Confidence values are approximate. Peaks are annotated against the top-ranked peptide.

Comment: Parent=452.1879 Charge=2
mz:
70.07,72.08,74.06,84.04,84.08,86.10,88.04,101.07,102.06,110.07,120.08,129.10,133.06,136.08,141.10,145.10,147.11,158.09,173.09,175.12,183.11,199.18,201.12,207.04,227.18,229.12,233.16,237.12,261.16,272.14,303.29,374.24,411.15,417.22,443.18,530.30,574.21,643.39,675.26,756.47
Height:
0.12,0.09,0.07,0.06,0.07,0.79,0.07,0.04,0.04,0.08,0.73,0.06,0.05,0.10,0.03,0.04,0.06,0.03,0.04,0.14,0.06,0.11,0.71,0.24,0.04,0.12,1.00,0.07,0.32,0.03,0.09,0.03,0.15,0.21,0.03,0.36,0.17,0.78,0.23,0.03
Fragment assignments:
175.12,y1
411.15,y3
574.21,y4
675.26,y5
229.12,b2
158.09,y1-NH3
88.04,a1
201.12,a2
443.18,p-H2O++
74.06,imm. T
86.10,imm. L/I
136.08,imm. Y
Putative peptide: DLTYSC(+45.99)R (probable)
Chemical formula: C36H58N10O13S2; Theoretical neutral mass: 902.3626 Da; Matched intensity: 35%; Bond coverage: 4 of 6; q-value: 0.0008; Source protein: Retinoic acid receptor RXR-beta (Rxrb, P28704); Protein's organism: Mus musculus; Precursor neutral mass: 902.361 Da

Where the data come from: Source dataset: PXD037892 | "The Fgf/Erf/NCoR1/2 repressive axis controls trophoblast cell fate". Sample from Mus musculus. Sample conditions: strain: TSGFP trophoblast stem cell line; material: trophoblast stem cells; genotype: Tbl1x-3xFlag overexpression; treatment: PD0325901; dose: 3 µM; extract: anti-FLAG co-immunoprecipitation of nuclear extract, on-bead digest; method: Q Exactive HF. The digest was prepared with trypsin. Fragmentation technique: HCD.